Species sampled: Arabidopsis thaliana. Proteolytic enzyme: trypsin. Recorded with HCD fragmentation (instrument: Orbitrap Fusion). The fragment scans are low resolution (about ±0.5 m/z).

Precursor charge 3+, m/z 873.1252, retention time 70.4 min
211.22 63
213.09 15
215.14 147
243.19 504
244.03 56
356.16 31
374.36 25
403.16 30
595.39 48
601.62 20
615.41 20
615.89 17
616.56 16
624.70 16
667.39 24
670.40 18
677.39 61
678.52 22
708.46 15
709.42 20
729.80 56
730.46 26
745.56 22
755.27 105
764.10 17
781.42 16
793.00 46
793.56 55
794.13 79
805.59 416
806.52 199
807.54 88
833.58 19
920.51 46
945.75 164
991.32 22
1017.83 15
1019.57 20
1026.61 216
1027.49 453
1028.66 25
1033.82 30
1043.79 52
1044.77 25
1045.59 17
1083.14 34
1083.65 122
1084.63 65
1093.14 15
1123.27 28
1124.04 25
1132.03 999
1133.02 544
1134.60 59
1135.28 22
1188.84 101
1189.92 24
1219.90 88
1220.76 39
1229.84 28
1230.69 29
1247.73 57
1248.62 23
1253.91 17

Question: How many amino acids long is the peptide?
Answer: It has 23 residues.

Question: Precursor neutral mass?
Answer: 2616.354 Da, which is the difference m/z − 1.00728 multiplied by 3.

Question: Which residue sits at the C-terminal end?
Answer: It is arginine (R).

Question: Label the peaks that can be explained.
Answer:
mz,ion
595.39,y5
805.59,y7 +PI
920.51,y8 +D
1033.82,y9 +I
1219.90,y11 +GE
1026.61,y18++
1083.14,y19++ +I
1132.03,y20++ +P
243.19,b2 +IE
356.16,b3 +I
215.14,a2
806.52,y7 13C
1220.76,y11 13C

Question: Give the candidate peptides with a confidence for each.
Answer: IEIPIYFRPPGDGEIDPITGYVR
Est. probability: 0.99

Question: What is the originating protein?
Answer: Probable L-cysteine desulfhydrase, chloroplastic (CpNIFS3, Q3E6S9), residues 419 to 441; the same sequence is also encoded elsewhere (other genes: 2).

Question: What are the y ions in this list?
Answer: y5, y7, y8, y9, y11, y18, y19 and y20.

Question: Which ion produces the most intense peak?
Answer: mz=1132.03; ion=y20++; description=the last 20 residues (PIYFRPPGDGEIDPITGYVR), charge 2+